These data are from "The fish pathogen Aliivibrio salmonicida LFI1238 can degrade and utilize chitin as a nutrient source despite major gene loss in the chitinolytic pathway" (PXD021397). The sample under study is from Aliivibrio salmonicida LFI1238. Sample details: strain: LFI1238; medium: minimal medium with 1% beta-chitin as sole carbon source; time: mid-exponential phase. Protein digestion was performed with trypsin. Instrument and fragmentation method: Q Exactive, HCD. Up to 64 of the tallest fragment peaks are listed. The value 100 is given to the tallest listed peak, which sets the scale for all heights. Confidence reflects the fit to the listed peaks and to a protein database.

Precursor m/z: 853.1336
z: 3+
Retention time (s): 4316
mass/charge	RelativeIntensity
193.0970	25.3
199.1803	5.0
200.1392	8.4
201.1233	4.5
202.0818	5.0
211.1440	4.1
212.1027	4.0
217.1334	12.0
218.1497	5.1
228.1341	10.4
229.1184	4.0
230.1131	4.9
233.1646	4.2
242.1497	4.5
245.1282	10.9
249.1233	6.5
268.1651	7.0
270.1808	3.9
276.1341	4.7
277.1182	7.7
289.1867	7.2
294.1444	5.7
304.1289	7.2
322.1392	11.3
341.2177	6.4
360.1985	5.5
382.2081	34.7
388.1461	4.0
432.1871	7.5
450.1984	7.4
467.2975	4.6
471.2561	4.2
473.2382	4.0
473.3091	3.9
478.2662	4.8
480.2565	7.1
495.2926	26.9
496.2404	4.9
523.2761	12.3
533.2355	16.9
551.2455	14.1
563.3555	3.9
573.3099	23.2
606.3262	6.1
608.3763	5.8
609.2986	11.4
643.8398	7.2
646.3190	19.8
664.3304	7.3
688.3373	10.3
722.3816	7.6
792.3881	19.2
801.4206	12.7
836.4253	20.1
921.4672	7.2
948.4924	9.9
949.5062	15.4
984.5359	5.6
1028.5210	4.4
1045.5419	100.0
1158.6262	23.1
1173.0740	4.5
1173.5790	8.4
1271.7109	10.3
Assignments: a1+ at 193.0970, internal LN-CO at 200.1392, internal ID-CO at 201.1233, internal IP at 211.1440, internal TQ-H2O at 212.1027, internal PF-CO at 217.1334, internal LN at 228.1341, internal ID at 229.1184, internal TQ at 230.1131, internal LQ at 242.1497, internal PF at 245.1282, internal PGL at 268.1651, a2+ at 294.1444, b2-H2O+ at 304.1289, b2+ at 322.1392, internal LNL at 341.2177, y3+ at 360.1985, internal PGLN at 382.2081, b3-H2O+ at 432.1871, b3+ at 450.1984, internal QTLQ at 471.2561, internal PFID at 473.2382, internal PGLNL at 495.2926, y9++ at 523.2761, b4-H2O+ at 533.2355, b4+ at 551.2455, y5+ at 573.3099, internal PGLNLI at 608.3763, b5-H2O+ at 646.3190, b5+ at 664.3304, y6+ at 688.3373, b6+ at 792.3881, y7+ at 801.4206, y8+ at 948.4924, y9-NH3+ at 1028.5210, y9+ at 1045.5419, y10+ at 1158.6262, b10+ at 1173.5790, y11+ at 1271.7109
Best hit: [Carbamidomethyl]-YTQTLQPGLNLIIPFIDNVGQR
Match confidence: 75%
Precursor neutral mass: 2556.379 Da